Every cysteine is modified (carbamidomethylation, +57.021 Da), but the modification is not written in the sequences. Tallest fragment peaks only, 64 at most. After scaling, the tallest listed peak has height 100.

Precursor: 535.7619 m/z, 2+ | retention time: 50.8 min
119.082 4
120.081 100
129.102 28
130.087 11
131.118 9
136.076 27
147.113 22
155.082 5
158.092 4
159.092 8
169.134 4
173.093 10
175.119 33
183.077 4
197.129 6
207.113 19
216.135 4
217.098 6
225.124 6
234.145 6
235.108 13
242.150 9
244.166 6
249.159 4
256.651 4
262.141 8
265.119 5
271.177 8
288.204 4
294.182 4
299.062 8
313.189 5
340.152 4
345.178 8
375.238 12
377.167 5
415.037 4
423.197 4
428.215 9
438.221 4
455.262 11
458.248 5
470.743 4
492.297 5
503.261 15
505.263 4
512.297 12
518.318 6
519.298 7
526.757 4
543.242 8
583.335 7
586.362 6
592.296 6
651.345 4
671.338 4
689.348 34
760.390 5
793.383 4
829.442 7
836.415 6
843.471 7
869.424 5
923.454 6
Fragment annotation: 147.11 y1 +K; 262.14 y2 +N[Deamidated]; 377.17 y3 +D; 505.26 y4 +K; 592.30 y5 +S; 689.35 y6 +P; 345.18 y6++; 836.42 y7 +F; 923.45 y8 +S; 235.11 b2 +FS; 129.10 y1-H2O; 130.09 y1-NH3; 671.34 y6-H2O; 217.10 b2-H2O; 207.11 a2; 526.76 p-H2O++; 216.14 internal-SK; 313.19 internal-PSK; 428.22 internal-PSKD; 543.24 internal-PSKDN[Deamidated]; 120.08 F immonium
Possible sequences:
  FSFPSKDN[Deamidated]K, probability 99%
Calculated monoisotopic mass: 1069.5080 Da
Mass error: +1.1 ppm
Matched intensity: 50%
Bond coverage: 8 of 8
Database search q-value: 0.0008
Observed mass: 1069.509 Da

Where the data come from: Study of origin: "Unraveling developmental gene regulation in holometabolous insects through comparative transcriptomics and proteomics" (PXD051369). The origin of the sample is Bombyx mori. The sample: material: whole animal; time: egg, freshly laid (white); stage: egg. Digestion enzyme: trypsin. Note that the data were acquired on Orbitrap Exploris 480 with HCD fragmentation.